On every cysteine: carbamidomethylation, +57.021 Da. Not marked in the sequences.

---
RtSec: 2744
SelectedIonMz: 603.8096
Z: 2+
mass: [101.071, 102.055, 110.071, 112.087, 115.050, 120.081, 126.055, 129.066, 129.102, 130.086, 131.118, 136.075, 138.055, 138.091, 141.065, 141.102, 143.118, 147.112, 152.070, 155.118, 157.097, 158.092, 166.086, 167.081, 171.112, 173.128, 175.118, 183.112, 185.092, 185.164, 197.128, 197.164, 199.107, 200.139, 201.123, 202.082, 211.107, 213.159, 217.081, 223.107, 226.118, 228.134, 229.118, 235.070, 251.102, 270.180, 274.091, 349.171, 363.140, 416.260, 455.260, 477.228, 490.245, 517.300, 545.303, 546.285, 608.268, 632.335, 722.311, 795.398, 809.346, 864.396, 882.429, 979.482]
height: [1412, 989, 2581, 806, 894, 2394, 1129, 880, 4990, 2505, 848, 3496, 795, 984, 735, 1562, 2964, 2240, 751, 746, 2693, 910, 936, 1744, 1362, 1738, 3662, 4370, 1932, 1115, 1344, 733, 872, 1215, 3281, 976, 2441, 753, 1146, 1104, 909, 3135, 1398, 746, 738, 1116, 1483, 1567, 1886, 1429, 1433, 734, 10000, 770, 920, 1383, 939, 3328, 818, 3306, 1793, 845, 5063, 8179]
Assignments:
175.118,y(1)
416.260,y(3)
545.303,y(4)
632.335,y(5)
795.398,y(6)
882.429,y(7)
979.482,y(8)
490.245,y(8)++
228.134,b(2)
158.092,y(1)-NH3
211.107,b(2)-NH3
200.139,a(2)
101.071,imm Q
102.055,imm E
112.087,imm R-NH3
136.075,imm Y
Best hit: LNPSYSELQR, probability 99%
Modified residues: none
Molecular formula: C52H83N15O18
Theoretical neutral mass: 1205.6041 Da
Bonds covered: 7 of 9
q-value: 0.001
Protein match: Bm9618 (Bm9618, A0A0H5S5G3)
Protein positions: 169-178
Taxon: Brugia malayi
Precursor neutral mass: 1205.605 Da
Order not fixed by the main ion series: L1-N2, L8-Q9

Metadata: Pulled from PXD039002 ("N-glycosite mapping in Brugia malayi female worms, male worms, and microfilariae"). Origin (species): Brugia malayi. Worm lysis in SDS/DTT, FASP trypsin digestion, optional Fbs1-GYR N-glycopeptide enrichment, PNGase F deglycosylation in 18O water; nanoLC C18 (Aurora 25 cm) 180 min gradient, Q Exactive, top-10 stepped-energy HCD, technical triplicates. Digestion of the proteins employed trypsin. The instrument was Q Exactive, and the fragmentation method was HCD.